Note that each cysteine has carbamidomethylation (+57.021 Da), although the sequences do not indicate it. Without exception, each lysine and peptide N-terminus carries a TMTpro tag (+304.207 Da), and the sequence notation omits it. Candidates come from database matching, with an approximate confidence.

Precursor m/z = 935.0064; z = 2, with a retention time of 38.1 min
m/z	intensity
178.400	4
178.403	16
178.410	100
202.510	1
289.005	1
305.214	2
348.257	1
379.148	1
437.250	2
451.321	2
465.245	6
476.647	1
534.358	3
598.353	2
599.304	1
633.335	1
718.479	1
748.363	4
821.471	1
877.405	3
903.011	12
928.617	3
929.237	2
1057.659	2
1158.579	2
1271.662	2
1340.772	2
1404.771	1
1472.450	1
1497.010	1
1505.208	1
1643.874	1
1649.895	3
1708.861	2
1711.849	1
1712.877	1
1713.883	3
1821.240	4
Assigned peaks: {"y1 +K": 451.321, "y2 +M(+15.99)": 598.353, "y10": 1404.771, "b1 +C": 465.245, "b3 +PA": 633.335, "b4 +D": 748.363, "b5 +E": 877.405, "b8 +PLA": 1158.579, "b9 +I": 1271.662, "y2-CH4SO": 534.358, "y4-CH4SO": 718.479, "y6-CH4SO": 928.617, "y7-CH4SO": 1057.659, "y10-CH4SO": 1340.772, "a1": 437.250, "prec-CH4SO^2": 903.011, "whole tag": 305.214}
Proposed peptide: CPADEPLAIM(+15.99)K
Reliability: 85%
Modifications: oxidation on M10; Elemental formula: C69[13C]14H139N15[15N]4O24S2; Calculated mass: 1868.0033 Da; Precursor mass error: -2.7 ppm; Share of listed intensity explained: 26%; Taxon: Homo sapiens; Measured neutral mass: 1867.998 Da; Residues whose order the peaks leave open: P2-A3, P6-A8

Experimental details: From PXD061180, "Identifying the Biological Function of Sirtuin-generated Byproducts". Sample origin: Homo sapiens. Sample details: strain: HCT116; material: cell lysate; extract: soluble fraction after 48-58 °C heat gradient; multiplexed treatments: water control, O-acetyl-ADP-ribose, ADP-ribose, nicotinamide, NAD, AMP (1 mM each). The digesting enzyme was trypsin. Which instrument and fragmentation? Orbitrap Fusion Lumos and HCD.